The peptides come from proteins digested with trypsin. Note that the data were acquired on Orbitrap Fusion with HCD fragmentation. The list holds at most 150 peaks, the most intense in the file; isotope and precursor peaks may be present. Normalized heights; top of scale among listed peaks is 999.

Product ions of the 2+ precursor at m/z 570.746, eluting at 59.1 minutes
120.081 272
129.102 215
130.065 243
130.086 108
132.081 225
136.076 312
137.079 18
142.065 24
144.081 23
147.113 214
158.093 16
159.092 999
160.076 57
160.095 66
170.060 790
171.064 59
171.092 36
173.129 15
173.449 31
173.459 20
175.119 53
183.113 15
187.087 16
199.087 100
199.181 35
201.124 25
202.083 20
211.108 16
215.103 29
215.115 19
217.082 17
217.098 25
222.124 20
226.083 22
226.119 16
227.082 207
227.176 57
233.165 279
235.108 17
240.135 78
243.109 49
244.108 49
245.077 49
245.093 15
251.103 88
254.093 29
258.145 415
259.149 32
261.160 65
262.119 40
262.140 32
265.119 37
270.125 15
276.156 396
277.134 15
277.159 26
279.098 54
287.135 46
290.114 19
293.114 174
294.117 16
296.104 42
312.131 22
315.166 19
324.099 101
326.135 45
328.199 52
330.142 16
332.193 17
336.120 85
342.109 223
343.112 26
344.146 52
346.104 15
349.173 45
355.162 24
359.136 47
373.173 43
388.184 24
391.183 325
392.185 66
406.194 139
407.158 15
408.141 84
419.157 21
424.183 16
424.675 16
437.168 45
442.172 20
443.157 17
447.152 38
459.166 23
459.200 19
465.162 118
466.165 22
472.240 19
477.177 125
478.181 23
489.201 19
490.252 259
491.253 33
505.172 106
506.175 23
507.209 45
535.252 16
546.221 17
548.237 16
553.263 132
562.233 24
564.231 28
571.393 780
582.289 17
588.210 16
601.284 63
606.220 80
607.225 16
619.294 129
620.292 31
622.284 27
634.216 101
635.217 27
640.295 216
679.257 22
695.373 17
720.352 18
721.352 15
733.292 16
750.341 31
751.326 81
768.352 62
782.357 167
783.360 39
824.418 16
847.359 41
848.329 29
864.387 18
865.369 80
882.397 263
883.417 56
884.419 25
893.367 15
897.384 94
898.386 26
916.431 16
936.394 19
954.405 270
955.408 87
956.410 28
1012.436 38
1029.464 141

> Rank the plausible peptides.
WGDYEVDEK
Chance of being right: 99%
Also possible: none in contention

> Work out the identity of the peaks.
147.113 is y1, 276.156 is y2, 391.183 is y3, 490.252 is y4, 619.294 is y5, 782.357 is y6, 897.384 is y7, 954.405 is y8, 244.108 is b2, 359.136 is b3, 129.102 is y1-H2O, 130.086 is y1-NH3, 258.145 is y2-H2O, 373.173 is y3-H2O, 472.240 is y4-H2O, 601.284 is y5-H2O, 936.394 is y8-H2O, 562.233 is parent-NH3++, 326.135 is EVD-H2O internal, 336.120 is GDY internal, 344.146 is EVD internal, 392.185 is YEV internal, 408.141 is DYE internal, 465.162 is GDYE internal, 507.209 is DYEV internal, 136.076 is imm Y, 159.092 is imm W, 137.079 is imm Y M+1, 160.095 is imm W M+1, 259.149 is y2-H2O M+1, 277.159 is y2 M+1, 466.165 is GDYE internal M+1, 491.253 is y4 M+1, 783.360 is y6 M+1, 898.386 is y7 M+1, 955.408 is y8 M+1, 956.410 is y8 M+2

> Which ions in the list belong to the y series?
y1, y2, y3, y4, y5, y6, y7 and y8.

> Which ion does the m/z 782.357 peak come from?
m/z 782.357 is y6: the last 6 residues (YEVDEK), charge 1+.

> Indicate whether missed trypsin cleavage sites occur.
It has none.

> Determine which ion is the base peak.
m/z 159.092: imm W, the immonium ion of tryptophan.